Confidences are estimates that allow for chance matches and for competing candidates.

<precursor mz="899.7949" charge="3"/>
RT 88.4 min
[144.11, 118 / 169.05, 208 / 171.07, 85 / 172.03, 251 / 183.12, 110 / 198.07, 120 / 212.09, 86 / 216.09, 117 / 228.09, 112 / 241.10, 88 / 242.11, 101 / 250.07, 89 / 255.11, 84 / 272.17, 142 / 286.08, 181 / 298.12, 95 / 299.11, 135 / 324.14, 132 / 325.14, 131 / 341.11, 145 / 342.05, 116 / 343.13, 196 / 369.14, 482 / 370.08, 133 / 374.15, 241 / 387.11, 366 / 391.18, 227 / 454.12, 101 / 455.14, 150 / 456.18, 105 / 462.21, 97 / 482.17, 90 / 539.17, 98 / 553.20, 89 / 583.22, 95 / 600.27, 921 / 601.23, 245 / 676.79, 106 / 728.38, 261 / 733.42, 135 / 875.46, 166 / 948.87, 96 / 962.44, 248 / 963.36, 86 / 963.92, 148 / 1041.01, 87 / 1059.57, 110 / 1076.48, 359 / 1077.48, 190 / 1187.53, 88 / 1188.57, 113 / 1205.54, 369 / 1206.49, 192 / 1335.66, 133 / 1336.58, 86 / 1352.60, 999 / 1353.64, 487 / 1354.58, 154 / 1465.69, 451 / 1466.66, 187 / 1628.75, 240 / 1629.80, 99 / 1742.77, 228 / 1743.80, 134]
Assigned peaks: 1352.60 [y12], 600.27 [y6], 1353.64 [y12 M+1], 369.14 [b4-H2O], 1465.69 [y13], 1205.54 [y11], 387.11 [b4], 1076.48 [y10], 728.38 [y7], 172.03 [b2], 962.44 [y9], 374.15 [y4], 1628.75 [y14], 1742.77 [y15], 1077.48 [y10 M+1], 1466.66 [y13 M+1], 286.08 [b3], 875.46 [y8], 963.92 [y17^2], 733.42 [y13^2], 1743.80 [y15 M+1], 228.09 [y2-H2O], 1059.57 [y10-NH3], 676.79 [y12^2], 1629.80 [y14 M+1], 583.22 [b6-H2O or y6-NH3], 482.17 [b5-H2O], 1187.53 [y11-H2O], 963.36 [y9 M+1]
Best match: (cam)-GGNTLTGLALNYIFENSFKPEAGAR
P(correct): 0.75
Precursor neutral mass: 2696.363 Da

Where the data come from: The protease used was trypsin. Fragmented by HCD. Fragment tolerance: 0.5 m/z.